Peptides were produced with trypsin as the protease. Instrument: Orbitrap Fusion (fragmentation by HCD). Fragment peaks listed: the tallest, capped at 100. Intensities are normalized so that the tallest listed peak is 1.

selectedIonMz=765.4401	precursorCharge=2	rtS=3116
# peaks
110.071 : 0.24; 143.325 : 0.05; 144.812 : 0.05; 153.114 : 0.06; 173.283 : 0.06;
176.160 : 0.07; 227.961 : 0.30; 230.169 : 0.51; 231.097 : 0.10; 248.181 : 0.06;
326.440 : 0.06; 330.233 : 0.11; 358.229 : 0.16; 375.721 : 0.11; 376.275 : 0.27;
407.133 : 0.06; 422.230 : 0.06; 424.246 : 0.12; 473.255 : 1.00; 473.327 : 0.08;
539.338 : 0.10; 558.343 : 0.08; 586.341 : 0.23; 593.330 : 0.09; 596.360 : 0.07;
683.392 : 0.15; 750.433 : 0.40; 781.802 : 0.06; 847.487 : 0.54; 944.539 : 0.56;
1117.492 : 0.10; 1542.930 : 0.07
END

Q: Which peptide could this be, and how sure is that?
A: [+229.1629]-QDLPPPGGYK[+229.1629]
Confidence in the match: high, 99%
Lower-ranked matches: none found

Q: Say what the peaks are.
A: 230.17 -> cleaved tag, 330.23 -> a1, 358.23 -> b1, 375.72 -> y5++, 376.28 -> y1, 424.25 -> y6++, 473.26 -> b2, 539.34 -> y2, 558.34 -> a3, 586.34 -> b3, 596.36 -> y3, 683.39 -> b4, 750.43 -> y5, 847.49 -> y6, 944.54 -> y7

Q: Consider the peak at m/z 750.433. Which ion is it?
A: At m/z 750.433: y5, corresponding to the last 5 residues (PGGYK), charge 1+.